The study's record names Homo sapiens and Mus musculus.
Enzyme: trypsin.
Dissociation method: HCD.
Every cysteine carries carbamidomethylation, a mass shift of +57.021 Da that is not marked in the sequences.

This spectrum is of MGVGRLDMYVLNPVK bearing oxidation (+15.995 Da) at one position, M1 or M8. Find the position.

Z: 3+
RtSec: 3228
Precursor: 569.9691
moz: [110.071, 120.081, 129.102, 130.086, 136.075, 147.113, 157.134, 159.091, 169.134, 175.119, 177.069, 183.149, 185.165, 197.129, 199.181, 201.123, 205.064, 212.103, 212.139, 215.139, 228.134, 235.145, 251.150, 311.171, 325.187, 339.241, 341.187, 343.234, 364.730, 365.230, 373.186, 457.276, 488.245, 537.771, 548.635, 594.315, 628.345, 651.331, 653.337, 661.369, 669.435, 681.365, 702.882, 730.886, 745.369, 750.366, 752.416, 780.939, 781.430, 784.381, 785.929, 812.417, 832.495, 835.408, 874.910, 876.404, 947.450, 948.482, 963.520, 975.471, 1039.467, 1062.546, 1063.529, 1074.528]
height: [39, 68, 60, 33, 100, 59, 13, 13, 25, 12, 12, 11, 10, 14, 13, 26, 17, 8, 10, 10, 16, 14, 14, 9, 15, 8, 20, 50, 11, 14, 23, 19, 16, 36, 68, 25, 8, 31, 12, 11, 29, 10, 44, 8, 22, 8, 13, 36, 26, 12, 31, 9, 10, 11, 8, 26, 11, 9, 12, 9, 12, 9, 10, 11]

Localized to M1: M[Oxidation]GVGRLDMYVLNPVK. M1 accounts for b7++ at 373.186, y12++ at 702.882 and y14++ at 780.939, which M8 cannot do.

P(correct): 0.99
Peak annotations:
136.075,imm(Y)
548.635,p-CH4SO+++
129.102,y1-H2O+
147.113,y1+
343.234,y3+
702.882,y12++
780.939,y14++
130.086,y1-NH3+
669.435,y6+
876.404,b8+
373.186,b7++
745.369,b7+
457.276,y4+
205.064,b2+
325.187,internal-LNP
752.416,y13++
1039.467,b9+
177.069,a2+
963.520,y8+
832.495,y7+
681.365,b7-CH4SO+
975.471,b9-CH4SO+
311.171,internal-NPV